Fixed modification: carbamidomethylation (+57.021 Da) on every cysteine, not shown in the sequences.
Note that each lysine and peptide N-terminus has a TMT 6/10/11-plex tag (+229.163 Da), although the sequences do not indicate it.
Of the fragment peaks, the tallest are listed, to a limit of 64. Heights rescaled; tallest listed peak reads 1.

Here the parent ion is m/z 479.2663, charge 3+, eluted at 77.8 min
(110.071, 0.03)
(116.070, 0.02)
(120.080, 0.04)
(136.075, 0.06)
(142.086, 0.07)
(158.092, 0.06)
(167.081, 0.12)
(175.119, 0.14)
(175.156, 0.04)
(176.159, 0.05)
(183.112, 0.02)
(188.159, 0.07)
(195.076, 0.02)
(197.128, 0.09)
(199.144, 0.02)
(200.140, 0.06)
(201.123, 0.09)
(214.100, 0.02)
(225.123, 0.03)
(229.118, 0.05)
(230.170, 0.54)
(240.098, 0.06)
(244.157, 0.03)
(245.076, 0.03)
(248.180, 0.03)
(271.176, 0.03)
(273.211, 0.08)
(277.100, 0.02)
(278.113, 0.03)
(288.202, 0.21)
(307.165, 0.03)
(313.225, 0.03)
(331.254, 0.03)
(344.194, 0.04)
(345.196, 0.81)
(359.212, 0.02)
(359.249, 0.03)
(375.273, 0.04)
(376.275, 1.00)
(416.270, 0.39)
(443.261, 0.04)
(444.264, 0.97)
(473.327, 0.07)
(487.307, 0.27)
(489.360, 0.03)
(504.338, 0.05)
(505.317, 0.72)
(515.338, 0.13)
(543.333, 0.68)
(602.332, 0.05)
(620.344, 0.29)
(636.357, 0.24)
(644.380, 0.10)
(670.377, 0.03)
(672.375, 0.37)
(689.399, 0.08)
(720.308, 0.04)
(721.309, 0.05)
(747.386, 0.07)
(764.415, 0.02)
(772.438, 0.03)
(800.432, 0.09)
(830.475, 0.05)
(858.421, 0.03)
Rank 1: DVVEQMEK
Posterior probability: 99%
Alternatives: -
Molecular formula: C56[13C]8H108N12[15N]2O20S
Calculated mass: 1434.7794 Da
Precursor mass error: -1.6 ppm
Intensity explained: 73%
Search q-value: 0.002
Protein's organism: Homo sapiens
Order not fixed by the main ion series: none
Assigned peaks:
199.14 internal VV
201.12 internal VE-CO
229.12 internal VE
230.17 whole tag
244.16 y2-H2O^2+
345.20 b1
359.25 y1-NH3
376.28 y1
416.27 a2
444.26 b2
487.31 y2-H2O
505.32 y2
515.34 a3
543.33 b3
636.36 y3
644.38 a4
672.38 b4
747.39 y4-NH3
764.42 y4
772.44 a5
800.43 b5

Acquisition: Origin (species): Homo sapiens. Sample details: strain: KKU-213; material: biliary tract cancer cells; extract: whole proteome. enzyme=trypsin. Acquisition instrument: Q Exactive.